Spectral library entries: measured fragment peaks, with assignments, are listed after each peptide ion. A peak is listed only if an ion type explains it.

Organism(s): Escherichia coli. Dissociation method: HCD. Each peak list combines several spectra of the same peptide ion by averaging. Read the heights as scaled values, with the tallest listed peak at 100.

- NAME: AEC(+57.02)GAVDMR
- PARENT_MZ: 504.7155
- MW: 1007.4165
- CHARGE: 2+
m/z (Th)	Int.	Ion
72.081	15	Imm-V
84.045	9	Imm-E-H2O
102.055	26	Imm-E
104.053	2	Imm-M
112.087	2	Imm-R-NH3
133.043	65	Imm-C(cam)
158.092	4	y1-NH3
173.092	81	a2
175.119	26	y1
201.087	37	b2
289.096	20	internal C(+57.02)GA
289.133	3	y2-NH3
306.159	100	y2
361.118	6	b3
388.165	2	internal C(+57.02)GAV
400.128	4	b4-H2O
404.158	3	y3-NH3
404.675	3	y7^2
421.186	22	y3
520.255	18	y4
591.291	16	y5
648.313	52	y6
808.343	25	y7
Probability correct: 99%

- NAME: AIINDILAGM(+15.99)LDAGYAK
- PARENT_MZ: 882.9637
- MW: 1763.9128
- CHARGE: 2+
m/z (Th)	Int.	Ion
129.102	33	y1-H2O
130.086	41	y1-NH3
136.076	26	Imm-Y
147.113	22	y1
157.134	57	a2
185.129	75	b2
200.139	10	y2-H2O
201.123	23	y2-NH3
218.150	24	y2
228.134	26	internal IN
230.077	20	internal ND
298.212	28	b3
300.156	9	internal LDA
381.212	10	y3
413.240	12	internal DILA
438.235	28	y4
509.272	57	y5
510.259	43	b5-NH3
527.282	77	b5
612.371	11	a6
623.342	21	b6-NH3
624.295	20	y6
640.366	32	b6
737.383	18	y7
874.447	18	precursor-NH3^2
877.440	51	y9-CH4SO
941.438	89	y9
948.478	51	y10-CH4SO
1012.478	100	y10
1061.561	55	y11-CH4SO
1125.561	93	y11
1174.632	19	y12-CH4SO
1238.644	20	y12
1289.668	15	y13-CH4SO
1353.666	16	y13
1467.707	19	y14
Probability correct: 99%